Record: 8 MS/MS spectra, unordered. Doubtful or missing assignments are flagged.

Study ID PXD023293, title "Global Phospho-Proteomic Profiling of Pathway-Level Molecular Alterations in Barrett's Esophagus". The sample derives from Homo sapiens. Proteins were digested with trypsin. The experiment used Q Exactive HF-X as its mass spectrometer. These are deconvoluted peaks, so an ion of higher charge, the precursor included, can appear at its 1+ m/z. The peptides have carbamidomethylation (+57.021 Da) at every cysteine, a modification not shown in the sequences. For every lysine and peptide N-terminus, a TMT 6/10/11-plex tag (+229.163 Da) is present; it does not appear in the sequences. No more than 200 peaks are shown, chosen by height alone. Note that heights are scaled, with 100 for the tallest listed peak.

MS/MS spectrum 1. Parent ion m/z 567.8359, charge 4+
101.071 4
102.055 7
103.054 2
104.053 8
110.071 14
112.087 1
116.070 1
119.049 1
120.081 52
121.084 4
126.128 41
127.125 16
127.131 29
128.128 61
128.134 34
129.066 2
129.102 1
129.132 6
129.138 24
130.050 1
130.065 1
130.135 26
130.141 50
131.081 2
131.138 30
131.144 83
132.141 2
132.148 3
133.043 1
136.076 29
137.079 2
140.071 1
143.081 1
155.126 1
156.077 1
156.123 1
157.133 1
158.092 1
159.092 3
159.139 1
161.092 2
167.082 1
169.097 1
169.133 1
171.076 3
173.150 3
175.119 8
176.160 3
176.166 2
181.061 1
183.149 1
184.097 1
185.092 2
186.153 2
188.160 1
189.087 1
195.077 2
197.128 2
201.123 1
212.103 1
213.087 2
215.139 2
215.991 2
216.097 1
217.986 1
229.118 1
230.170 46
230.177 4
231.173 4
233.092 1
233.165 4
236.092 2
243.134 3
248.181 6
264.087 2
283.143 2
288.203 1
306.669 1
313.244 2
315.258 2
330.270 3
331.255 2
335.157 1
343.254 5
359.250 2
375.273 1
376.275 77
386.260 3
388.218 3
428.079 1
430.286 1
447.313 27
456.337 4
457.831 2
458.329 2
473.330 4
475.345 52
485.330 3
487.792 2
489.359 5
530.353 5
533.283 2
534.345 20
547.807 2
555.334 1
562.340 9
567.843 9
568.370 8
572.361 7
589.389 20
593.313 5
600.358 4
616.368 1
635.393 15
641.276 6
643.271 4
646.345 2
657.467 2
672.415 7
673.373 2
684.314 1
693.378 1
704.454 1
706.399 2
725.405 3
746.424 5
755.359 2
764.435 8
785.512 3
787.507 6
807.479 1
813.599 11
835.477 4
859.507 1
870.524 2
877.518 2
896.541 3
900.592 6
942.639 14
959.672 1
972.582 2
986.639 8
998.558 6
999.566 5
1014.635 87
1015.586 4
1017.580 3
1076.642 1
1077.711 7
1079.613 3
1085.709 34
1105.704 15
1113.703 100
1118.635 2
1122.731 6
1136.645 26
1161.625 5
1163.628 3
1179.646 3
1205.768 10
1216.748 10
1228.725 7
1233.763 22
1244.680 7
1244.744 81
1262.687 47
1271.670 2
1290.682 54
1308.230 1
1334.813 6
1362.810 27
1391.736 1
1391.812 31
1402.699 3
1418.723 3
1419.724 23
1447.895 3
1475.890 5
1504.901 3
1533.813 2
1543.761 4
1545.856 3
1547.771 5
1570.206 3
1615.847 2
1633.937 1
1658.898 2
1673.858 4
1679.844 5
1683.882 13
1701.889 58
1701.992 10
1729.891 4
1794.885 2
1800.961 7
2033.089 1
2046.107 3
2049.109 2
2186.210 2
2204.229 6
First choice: AKELNVMFIETSAK (high)
Matched peaks:
  102.055 E immonium
  104.053 M immonium
  120.081 F immonium
  121.084 F immonium iso1
  126.128 reporter
  127.125 reporter
  127.131 reporter
  128.128 reporter
  128.134 reporter
  129.132 reporter
  129.138 reporter
  130.135 reporter
  130.141 reporter
  131.138 reporter
  131.144 reporter
  132.141 reporter iso1
  132.148 reporter iso1
  230.170 whole tag
  231.173 whole tag iso1
  359.250 y1-NH3+
  376.275 y1+
  430.286 y2-NH3+
  447.313 y2+
  534.345 y3+
  635.393 y4+
  746.424 y5-H2O+
  764.435 y5+
  787.507 b3+
  859.507 y6-H2O+
  877.518 y6+
  900.592 b4+
  986.639 a5+
  1014.635 b5+
  1085.709 a6+
  1113.703 b6+
  1216.748 a7+
  1244.744 b7+
  1391.812 b8+
  1504.901 b9+
  1633.937 b10+

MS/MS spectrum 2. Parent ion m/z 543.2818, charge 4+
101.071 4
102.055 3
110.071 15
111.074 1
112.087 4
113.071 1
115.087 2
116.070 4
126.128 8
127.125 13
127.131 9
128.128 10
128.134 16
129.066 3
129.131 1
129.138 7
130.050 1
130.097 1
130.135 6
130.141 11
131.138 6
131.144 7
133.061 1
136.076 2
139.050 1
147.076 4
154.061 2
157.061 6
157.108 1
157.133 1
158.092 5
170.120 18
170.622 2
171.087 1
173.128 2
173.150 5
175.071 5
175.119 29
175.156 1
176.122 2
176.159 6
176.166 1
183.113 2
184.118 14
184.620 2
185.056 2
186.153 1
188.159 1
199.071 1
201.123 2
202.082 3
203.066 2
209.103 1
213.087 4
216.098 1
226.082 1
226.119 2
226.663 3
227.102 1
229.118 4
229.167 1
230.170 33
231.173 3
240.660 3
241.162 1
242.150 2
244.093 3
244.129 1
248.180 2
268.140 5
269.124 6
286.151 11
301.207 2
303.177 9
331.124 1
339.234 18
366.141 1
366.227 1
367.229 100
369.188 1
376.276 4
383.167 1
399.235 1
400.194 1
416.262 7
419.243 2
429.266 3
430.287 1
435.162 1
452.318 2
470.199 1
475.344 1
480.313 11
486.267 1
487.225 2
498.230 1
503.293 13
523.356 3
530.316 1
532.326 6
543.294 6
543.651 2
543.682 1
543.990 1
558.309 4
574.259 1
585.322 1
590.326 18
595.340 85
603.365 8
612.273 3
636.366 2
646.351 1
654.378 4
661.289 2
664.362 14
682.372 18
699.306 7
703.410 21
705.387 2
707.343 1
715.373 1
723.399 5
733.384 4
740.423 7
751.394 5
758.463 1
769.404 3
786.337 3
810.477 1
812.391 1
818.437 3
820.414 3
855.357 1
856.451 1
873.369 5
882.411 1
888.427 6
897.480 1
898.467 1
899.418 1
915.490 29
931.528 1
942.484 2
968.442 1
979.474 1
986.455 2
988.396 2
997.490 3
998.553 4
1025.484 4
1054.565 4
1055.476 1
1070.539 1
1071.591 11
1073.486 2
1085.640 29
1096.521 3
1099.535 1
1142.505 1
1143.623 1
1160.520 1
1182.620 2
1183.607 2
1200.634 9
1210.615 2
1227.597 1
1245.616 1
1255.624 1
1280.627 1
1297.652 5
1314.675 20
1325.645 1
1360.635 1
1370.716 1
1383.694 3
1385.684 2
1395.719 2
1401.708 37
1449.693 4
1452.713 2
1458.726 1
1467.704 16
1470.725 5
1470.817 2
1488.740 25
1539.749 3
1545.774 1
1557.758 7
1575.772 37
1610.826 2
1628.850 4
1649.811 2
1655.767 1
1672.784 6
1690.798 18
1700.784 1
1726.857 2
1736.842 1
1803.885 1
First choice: HLDSSSNERPDISSIQR (high)
Matched peaks:
  101.071 Q immonium
  102.055 E immonium
  110.071 H immonium
  111.074 H immonium iso1
  112.087 R-NH3 immonium
  126.128 reporter
  127.125 reporter
  127.131 reporter
  128.128 reporter
  128.134 reporter
  129.131 reporter
  129.138 reporter
  130.135 reporter
  130.141 reporter
  131.138 reporter
  131.144 reporter
  147.076 internal SS-CO
  157.061 internal SS-H2O
  157.108 y1-H2O+
  158.092 y1-NH3+
  173.128 internal IS-CO
  175.071 internal SS
  175.119 y1+
  176.122 y1+ iso1
  183.113 internal IS-H2O
  184.118 b1++
  184.620 b1++ iso1
  185.056 internal DS-H2O
  201.123 internal IS
  202.082 internal SN
  203.066 internal DS
  213.087 internal PD
  216.098 internal NE-CO
  226.082 internal NE-H2O
  229.118 internal LD
  230.170 whole tag
  231.173 whole tag iso1
  240.660 b2++
  241.162 b2++ iso1
  242.150 internal IQ
  244.093 internal NE
  286.151 y2-NH3+
  303.177 y2+
  331.124 internal SNE
  339.234 a1+
  367.229 b1+
  369.188 internal RPD
  399.235 y3-NH3+
  400.194 internal NER
  416.262 y3+
  452.318 a2+
  480.313 b2+
  486.267 y4-NH3+
  487.225 internal SNER
  498.230 internal ERPD
  503.293 y4+
  590.326 y5+
  595.340 b3+
  654.378 a4+
  664.362 b4-H2O+
  682.372 b4+
  703.410 y6+
  751.394 b5-H2O+
  769.404 b5+
  818.437 y7+
  897.480 y8-H2O+
  898.467 y8-NH3+
  915.490 y8+
  1054.565 y9-NH3+
  1071.591 y9+
  1182.620 y10-H2O+
  1183.607 y10-NH3+
  1200.634 y10+
  1255.624 b9+
  1297.652 y11-NH3+
  1314.675 y11+
  1383.694 y12-H2O+
  1401.708 y12+
  1449.693 b11-H2O+
  1467.704 b11+
  1470.725 y13-H2O+
  1488.740 y13+
  1557.758 y14-H2O+
  1575.772 y14+
  1649.811 b13-H2O+
  1672.784 y15-H2O+
  1690.798 y15+
  1736.842 b14-H2O+
  1803.885 y16+

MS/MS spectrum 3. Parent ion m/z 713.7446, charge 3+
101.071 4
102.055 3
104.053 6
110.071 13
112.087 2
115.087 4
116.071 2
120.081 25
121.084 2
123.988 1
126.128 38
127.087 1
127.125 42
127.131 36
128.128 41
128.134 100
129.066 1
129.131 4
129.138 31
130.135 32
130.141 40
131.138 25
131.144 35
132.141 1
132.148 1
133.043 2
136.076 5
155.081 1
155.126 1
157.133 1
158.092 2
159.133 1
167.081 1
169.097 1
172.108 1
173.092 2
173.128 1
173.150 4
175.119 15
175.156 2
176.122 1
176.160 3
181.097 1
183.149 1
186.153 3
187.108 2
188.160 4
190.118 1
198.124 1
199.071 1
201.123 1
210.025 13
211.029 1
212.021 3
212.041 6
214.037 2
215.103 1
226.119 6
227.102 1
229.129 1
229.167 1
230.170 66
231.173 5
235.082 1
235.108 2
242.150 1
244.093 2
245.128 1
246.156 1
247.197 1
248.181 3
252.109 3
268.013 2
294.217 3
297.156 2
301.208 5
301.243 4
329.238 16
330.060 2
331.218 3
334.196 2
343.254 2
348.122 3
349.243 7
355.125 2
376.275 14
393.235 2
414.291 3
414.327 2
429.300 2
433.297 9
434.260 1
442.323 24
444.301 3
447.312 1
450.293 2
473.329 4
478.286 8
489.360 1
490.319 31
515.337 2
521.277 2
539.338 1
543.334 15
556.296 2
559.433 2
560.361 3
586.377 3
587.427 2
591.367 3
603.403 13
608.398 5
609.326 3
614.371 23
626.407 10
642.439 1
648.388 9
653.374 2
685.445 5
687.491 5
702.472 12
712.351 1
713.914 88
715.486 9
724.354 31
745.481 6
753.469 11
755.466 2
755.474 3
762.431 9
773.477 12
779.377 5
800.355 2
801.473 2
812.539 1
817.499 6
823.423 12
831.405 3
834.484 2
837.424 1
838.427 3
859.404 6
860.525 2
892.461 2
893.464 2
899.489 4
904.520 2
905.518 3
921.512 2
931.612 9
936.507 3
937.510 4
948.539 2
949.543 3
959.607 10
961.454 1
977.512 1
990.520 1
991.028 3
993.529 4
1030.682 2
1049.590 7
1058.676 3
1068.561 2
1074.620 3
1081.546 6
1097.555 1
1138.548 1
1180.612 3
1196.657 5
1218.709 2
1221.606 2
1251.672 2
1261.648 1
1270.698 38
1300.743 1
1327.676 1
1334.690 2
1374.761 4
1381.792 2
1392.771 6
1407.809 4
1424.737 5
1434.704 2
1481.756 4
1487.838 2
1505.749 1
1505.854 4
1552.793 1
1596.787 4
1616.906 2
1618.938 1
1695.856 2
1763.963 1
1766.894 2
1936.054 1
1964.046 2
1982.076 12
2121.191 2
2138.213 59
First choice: KQPFVCSSLLQFAR (fairly high)
Matched peaks:
  101.071 Q immonium
  112.087 R-NH3 immonium
  120.081 F immonium
  121.084 F immonium iso1
  126.128 reporter
  127.125 reporter
  127.131 reporter
  128.128 reporter
  128.134 reporter
  129.131 reporter
  129.138 reporter
  130.135 reporter
  130.141 reporter
  131.138 reporter
  131.144 reporter
  132.141 reporter iso1
  132.148 reporter iso1
  133.043 C(cam) immonium
  158.092 y1-NH3+
  175.119 y1+
  176.122 y1+ iso1
  229.129 y2-NH3+
  230.170 whole tag
  231.173 whole tag iso1
  246.156 y2+
  294.217 b1++
  349.243 b2-H2O++
  559.433 a1+
  587.427 b1+
  653.374 b7++
  687.491 a2+
  715.486 b2+
  812.539 b3+
  834.484 y7+
  921.512 y8+
  931.612 a4+
  959.607 b4+
  1030.682 a5+
  1058.676 b5+
  1081.546 y9+
  1180.612 y10+
  1218.709 b6+
  1327.676 y11+
  1374.761 b8-H2O+
  1392.771 b8+
  1424.737 y12+
  1487.838 b9-H2O+
  1505.854 b9+
  1552.793 y13+
  1618.938 b10+

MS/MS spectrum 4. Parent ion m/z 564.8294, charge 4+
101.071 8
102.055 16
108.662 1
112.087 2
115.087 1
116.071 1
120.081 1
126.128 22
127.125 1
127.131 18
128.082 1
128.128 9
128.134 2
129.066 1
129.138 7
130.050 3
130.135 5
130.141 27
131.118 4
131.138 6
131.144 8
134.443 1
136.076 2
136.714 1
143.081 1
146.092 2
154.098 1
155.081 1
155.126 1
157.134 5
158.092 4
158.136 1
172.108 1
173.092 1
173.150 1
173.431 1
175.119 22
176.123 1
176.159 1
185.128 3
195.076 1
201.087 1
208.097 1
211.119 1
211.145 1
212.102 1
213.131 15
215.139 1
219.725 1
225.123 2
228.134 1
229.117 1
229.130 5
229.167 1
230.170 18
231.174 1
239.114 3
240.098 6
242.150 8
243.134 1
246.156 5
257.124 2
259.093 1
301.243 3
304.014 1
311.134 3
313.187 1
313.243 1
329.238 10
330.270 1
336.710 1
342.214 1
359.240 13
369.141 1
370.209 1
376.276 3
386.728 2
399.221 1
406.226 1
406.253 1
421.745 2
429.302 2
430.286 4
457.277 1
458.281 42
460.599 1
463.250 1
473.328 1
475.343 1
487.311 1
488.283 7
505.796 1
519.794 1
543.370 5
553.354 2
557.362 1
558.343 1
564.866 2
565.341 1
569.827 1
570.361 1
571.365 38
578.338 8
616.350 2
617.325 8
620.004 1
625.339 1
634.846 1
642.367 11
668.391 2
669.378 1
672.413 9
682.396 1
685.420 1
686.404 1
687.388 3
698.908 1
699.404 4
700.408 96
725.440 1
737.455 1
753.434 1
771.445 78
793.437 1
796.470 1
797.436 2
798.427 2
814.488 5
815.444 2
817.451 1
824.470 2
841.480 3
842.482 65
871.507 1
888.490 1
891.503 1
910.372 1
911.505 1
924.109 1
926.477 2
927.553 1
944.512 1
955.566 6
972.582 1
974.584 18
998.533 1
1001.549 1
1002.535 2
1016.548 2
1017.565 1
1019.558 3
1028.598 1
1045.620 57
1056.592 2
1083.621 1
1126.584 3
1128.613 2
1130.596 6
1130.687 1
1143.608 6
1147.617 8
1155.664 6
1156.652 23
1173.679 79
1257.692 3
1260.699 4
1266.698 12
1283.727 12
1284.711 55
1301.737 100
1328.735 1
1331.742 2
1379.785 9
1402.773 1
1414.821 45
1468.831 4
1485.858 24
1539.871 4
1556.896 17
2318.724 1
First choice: VELEAALQQAKEELAR (high)
Matched peaks:
  101.071 Q immonium
  102.055 E immonium
  112.087 R-NH3 immonium
  115.087 internal AA-CO
  126.128 reporter
  127.125 reporter
  127.131 reporter
  128.128 reporter
  128.134 reporter
  129.138 reporter
  130.135 reporter
  130.141 reporter
  131.138 reporter
  131.144 reporter
  143.081 internal AA
  157.134 internal AL-CO
  158.092 y1-NH3+
  158.136 internal AL-CO iso1
  173.092 internal EA-CO
  175.119 y1+
  176.123 y1+ iso1
  185.128 internal AL
  201.087 internal EA
  215.139 internal EL-CO
  225.123 internal EL-H2O
  229.130 y2-NH3+
  230.170 whole tag
  231.174 whole tag iso1
  242.150 internal LQ
  243.134 internal EL
  246.156 y2+
  257.124 internal QQ
  259.093 internal EE
  301.243 a1+
  313.187 internal ALQ
  329.238 b1+
  342.214 y3-NH3+
  359.240 y3+
  370.209 internal LQQ
  429.302 internal AK
  430.286 a2+
  458.281 b2+
  487.311 internal KE
  488.283 y4+
  543.370 a3+
  553.354 b3-H2O+
  557.362 internal QAK
  558.343 internal AKE
  571.365 b3+
  578.338 y8-H2O++
  616.350 internal KEE
  617.325 y5+
  642.367 y9-H2O++
  672.413 a4+
  682.396 b4-H2O+
  685.420 internal QQAK
  686.404 internal QAKE
  687.388 internal AKEE
  698.908 y10-H2O++
  699.404 y10-NH3++
  700.408 b4+
  753.434 b5-H2O+
  771.445 b5+
  814.488 a6+
  824.470 b6-H2O+
  842.482 b6+
  891.503 y14-NH3++
  955.566 b7+
  974.584 y6+
  1028.598 y7-NH3+
  1045.620 y7+
  1083.621 b8+
  1155.664 y8-H2O+
  1156.652 y8-NH3+
  1173.679 y8+
  1283.727 y9-H2O+
  1284.711 y9-NH3+
  1301.737 y9+
  1414.821 y10+
  1468.831 y11-NH3+
  1485.858 y11+
  1539.871 y12-NH3+
  1556.896 y12+

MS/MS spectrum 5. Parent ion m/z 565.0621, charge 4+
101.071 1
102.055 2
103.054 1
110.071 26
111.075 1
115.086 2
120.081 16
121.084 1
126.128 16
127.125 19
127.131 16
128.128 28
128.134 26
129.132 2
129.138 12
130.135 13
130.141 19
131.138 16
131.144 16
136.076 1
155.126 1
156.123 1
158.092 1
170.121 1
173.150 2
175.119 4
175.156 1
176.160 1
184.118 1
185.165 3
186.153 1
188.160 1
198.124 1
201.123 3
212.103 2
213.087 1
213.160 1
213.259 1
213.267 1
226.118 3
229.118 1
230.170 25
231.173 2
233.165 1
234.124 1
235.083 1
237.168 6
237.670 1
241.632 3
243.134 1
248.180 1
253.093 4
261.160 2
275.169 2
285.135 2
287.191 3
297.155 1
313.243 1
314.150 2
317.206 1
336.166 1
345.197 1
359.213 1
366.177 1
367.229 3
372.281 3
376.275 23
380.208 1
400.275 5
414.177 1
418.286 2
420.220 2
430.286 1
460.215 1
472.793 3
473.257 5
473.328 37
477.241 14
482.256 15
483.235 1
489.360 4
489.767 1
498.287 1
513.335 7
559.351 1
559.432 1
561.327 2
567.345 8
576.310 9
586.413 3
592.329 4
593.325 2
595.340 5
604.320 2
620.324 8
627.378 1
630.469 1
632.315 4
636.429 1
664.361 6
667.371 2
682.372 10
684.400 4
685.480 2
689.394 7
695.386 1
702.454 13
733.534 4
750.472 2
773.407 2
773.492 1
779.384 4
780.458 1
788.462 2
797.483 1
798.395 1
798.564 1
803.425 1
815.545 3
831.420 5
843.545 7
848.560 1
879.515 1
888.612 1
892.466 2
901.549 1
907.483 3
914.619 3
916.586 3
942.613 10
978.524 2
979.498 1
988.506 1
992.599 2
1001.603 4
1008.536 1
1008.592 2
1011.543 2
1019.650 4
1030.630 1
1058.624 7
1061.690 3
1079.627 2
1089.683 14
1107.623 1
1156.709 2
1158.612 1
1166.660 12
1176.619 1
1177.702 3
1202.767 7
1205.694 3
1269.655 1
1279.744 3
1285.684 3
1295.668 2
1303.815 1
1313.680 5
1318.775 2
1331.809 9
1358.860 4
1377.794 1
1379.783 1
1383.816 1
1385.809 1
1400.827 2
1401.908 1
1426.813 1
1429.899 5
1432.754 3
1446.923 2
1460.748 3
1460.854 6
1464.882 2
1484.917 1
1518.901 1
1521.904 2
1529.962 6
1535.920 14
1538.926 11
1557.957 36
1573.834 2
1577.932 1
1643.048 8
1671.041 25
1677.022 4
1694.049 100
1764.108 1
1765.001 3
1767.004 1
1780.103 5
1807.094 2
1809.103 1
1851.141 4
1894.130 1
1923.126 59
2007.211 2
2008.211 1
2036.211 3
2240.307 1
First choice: ENFPNFLSACDKK (fairly high)
Matched peaks:
  102.055 E immonium
  120.081 F immonium
  121.084 F immonium iso1
  126.128 reporter
  127.125 reporter
  127.131 reporter
  128.128 reporter
  128.134 reporter
  129.132 reporter
  129.138 reporter
  130.135 reporter
  130.141 reporter
  131.138 reporter
  131.144 reporter
  230.170 whole tag
  231.173 whole tag iso1
  359.213 b1+
  376.275 y1+
  473.257 b2+
  592.329 a3+
  620.324 b3+
  733.534 y2+
  803.425 a5+
  831.420 b5+
  848.560 y3+
  1008.592 y4+
  1079.627 y5+
  1166.660 y6+
  1279.744 y7+
  1426.813 y8+

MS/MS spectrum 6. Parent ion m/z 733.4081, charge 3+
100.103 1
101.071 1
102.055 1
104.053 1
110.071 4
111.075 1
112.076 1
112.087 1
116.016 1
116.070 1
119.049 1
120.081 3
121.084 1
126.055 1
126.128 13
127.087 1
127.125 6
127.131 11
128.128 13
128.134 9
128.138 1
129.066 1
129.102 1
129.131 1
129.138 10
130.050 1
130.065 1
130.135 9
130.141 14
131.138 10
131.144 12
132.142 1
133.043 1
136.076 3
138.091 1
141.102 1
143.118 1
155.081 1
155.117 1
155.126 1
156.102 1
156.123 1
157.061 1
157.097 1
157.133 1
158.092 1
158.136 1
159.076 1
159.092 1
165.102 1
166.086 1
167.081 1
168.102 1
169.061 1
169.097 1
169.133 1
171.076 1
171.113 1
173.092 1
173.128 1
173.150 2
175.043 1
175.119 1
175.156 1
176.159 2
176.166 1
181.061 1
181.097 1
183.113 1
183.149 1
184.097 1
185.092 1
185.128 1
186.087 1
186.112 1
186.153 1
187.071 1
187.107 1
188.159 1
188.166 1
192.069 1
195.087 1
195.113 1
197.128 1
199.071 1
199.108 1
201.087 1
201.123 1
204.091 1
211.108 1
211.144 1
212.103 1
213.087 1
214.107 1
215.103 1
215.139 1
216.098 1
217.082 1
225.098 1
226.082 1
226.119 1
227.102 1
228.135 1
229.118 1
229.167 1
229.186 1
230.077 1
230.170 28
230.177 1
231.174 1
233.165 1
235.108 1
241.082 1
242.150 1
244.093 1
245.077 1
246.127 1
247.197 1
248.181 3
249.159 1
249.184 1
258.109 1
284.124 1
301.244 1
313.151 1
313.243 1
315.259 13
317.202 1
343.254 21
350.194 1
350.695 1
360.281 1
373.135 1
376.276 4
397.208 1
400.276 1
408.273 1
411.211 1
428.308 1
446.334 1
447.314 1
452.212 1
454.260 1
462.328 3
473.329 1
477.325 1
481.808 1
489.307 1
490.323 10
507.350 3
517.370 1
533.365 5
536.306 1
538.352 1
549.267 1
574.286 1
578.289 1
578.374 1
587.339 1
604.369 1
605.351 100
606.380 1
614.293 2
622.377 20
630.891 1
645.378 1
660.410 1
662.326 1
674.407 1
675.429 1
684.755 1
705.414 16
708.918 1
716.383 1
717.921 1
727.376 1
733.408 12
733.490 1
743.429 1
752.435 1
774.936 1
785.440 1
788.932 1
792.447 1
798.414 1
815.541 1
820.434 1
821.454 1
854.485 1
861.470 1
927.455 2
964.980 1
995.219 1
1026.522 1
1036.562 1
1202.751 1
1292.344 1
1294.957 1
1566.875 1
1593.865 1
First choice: LFDKWQTESNDK (medium)
Matched peaks:
  101.071 Q immonium
  102.055 E immonium
  120.081 F immonium
  121.084 F immonium iso1
  126.128 reporter
  127.125 reporter
  127.131 reporter
  128.128 reporter
  128.134 reporter
  128.138 reporter
  129.131 reporter
  129.138 reporter
  130.135 reporter
  130.141 reporter
  131.138 reporter
  131.144 reporter
  132.142 reporter iso1
  159.092 W immonium
  199.071 internal ES-H2O
  217.082 internal ES
  230.077 internal ND
  230.170 whole tag
  231.174 whole tag iso1
  315.259 a1+
  343.254 b1+
  376.276 y1+
  411.211 y5++
  462.328 a2+
  481.808 b4++
  490.323 b2+
  587.339 b3-H2O+
  605.351 b3+
  733.408 parent+++
  788.932 b9-NH3++
  1593.865 b9+

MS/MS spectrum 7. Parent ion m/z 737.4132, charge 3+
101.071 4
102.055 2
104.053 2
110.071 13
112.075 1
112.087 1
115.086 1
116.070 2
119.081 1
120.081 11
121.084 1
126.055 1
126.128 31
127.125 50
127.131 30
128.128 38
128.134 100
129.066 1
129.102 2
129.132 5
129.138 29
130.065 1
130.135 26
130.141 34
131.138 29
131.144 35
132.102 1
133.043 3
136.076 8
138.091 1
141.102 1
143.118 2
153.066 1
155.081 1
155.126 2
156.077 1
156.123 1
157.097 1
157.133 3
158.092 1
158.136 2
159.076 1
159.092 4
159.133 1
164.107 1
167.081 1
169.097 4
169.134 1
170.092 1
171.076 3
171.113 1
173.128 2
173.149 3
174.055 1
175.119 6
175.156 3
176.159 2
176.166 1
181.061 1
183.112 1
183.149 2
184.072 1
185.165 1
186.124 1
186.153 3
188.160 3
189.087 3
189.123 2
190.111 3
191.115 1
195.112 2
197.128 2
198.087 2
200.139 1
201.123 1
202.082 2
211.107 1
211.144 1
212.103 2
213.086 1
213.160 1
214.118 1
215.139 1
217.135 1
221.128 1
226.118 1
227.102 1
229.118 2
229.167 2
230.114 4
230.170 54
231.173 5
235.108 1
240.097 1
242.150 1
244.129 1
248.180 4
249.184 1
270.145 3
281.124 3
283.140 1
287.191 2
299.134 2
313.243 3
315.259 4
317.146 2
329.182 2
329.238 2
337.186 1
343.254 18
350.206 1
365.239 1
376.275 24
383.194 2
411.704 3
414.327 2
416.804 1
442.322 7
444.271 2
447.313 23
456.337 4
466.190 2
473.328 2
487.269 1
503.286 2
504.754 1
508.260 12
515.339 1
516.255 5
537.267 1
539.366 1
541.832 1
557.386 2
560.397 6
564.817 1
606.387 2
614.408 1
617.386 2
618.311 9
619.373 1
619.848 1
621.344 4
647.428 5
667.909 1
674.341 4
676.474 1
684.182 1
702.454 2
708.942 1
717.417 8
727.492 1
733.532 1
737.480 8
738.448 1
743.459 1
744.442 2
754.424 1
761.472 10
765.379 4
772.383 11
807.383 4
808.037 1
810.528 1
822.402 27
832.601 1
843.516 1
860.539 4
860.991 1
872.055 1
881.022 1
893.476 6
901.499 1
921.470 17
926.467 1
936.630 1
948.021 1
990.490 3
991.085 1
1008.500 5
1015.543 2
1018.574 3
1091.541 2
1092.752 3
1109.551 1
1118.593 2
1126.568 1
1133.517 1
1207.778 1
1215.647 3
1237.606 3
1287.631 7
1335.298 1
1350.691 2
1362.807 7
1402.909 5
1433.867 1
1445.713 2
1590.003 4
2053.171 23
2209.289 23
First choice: LCDFGVSTQLVNSIAK (high)
Matched peaks:
  101.071 Q immonium
  120.081 F immonium
  121.084 F immonium iso1
  126.128 reporter
  127.125 reporter
  127.131 reporter
  128.128 reporter
  128.134 reporter
  129.132 reporter
  129.138 reporter
  130.135 reporter
  130.141 reporter
  131.138 reporter
  131.144 reporter
  133.043 C(cam) immonium
  226.118 internal GVS-H2O
  230.170 whole tag
  231.173 whole tag iso1
  244.129 internal GVS
  299.134 internal STQ-H2O
  315.259 a1+
  317.146 internal STQ
  343.254 b1+
  376.275 y1+
  447.313 y2+
  503.286 b2+
  560.397 y3+
  618.311 b3+
  647.428 y4+
  743.459 y5-H2O+
  744.442 y5-NH3+
  761.472 y5+
  765.379 b4+
  822.402 b5+
  843.516 y6-NH3+
  860.539 y6+
  893.476 a6+
  921.470 b6+
  990.490 b7-H2O+
  1008.500 b7+
  1091.541 b8-H2O+
  1109.551 b8+
  1237.606 b9+
  1350.691 b10+

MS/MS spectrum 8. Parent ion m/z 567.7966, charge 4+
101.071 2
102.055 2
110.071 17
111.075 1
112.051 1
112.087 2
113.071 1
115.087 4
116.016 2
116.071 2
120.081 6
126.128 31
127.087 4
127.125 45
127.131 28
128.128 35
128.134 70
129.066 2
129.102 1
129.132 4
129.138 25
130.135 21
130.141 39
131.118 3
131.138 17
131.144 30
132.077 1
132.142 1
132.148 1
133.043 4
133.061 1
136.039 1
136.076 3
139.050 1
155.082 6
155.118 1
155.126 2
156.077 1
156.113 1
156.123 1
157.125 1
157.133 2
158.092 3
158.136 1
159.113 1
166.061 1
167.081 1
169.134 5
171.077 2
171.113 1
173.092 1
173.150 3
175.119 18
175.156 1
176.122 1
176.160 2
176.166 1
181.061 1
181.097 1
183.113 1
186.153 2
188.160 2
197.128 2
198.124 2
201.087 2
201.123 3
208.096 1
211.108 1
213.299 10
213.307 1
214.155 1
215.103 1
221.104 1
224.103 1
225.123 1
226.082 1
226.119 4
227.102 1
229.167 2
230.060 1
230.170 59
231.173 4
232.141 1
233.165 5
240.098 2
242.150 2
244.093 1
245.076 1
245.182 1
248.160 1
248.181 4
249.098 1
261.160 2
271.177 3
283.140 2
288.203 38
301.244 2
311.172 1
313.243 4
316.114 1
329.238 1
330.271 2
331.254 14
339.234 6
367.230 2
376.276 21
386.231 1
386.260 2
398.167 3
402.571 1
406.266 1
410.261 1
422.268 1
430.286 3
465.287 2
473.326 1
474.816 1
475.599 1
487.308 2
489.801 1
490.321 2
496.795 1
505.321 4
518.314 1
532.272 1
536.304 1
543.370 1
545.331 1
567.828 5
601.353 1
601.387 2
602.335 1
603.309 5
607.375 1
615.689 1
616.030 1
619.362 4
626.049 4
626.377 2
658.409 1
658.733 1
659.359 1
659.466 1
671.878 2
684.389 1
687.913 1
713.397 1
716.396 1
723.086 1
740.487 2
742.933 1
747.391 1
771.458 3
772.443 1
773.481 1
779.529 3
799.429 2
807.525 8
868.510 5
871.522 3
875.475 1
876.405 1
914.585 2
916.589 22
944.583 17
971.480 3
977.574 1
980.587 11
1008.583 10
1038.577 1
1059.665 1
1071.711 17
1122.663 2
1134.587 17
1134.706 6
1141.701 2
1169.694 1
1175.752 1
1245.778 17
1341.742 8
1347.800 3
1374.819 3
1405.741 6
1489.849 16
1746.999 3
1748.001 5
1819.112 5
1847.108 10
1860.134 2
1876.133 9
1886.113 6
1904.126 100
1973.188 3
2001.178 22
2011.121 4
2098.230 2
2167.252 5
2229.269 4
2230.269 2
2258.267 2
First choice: HM(+15.99)KHPQGDM(+15.99)IAEDIR (high)
Matched peaks:
  101.071 Q immonium
  102.055 E immonium
  110.071 H immonium
  111.075 H immonium iso1
  112.087 R-NH3 immonium
  126.128 reporter
  127.125 reporter
  127.131 reporter
  128.128 reporter
  128.134 reporter
  129.132 reporter
  129.138 reporter
  130.135 reporter
  130.141 reporter
  131.138 reporter
  131.144 reporter
  132.142 reporter iso1
  132.148 reporter iso1
  158.092 y1-NH3+
  175.119 y1+
  176.122 y1+ iso1
  230.170 whole tag
  231.173 whole tag iso1
  271.177 y2-NH3+
  288.203 y2+
  339.234 a1+
  367.230 b1+
  532.272 y4+
  603.309 y5+
  716.396 y6+
  799.429 y7-CH4SO+
  807.525 b3-CH4SO+
  871.522 b3+
  944.583 b4-CH4SO+
  971.480 y9-CH4SO+
  980.587 a4+
  1008.583 b4+
  1134.587 parent++
  1169.694 b6-CH4SO+
  1341.742 b8-CH4SO+
  1405.741 b8+